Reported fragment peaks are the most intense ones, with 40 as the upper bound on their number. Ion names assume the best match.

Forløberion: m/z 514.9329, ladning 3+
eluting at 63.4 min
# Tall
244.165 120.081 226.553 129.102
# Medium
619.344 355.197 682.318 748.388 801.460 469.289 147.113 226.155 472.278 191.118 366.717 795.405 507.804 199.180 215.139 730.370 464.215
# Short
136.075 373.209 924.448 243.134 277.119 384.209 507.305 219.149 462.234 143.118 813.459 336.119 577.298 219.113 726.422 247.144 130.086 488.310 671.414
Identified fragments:
147.113 → y1 +K
244.165 → y2 +P
373.209 → y3 +E
472.278 → y4 +V
619.344 → y5 +F
748.388 → y6 +E
219.113 → b2 +FA
462.234 → b4 +KD
682.318 → b6 +YG
795.405 → b7 +L
924.448 → b8 +E
129.102 → y1-H2O
130.086 → y1-NH3
226.155 → y2-H2O
355.197 → y3-H2O
730.370 → y6-H2O
191.118 → a2
215.139 → internal LE-CO
219.149 → internal FV-CO
243.134 → internal LE
247.144 → internal FV
277.119 → internal EF
336.119 → internal DYG
464.215 → internal KDYG
120.081 → immonium F
136.075 → immonium Y
Proposed peptide: FAKDYGLEFVEPK, firm
Modifications: none
Theoretical neutral mass: 1541.7766 Da
Precursor mass error: +0.2 ppm
Intensity explained: 75%
Bonds covered: 9 of 12
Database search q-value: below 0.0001
From protein: Aspartate/tyrosine/aromatic aminotransferase (Ferpe_1083, H9UCE5)
Residues the ladder does not order: F1-A2, K3-D4, Y5-G6

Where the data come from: Sample species: Fervidobacterium pennivorans DSM 9078. The sample: strain: DSM 9078; genome: CP003260. Digested with trypsin. Measurements were performed with Orbitrap Exploris 480 as the instrument.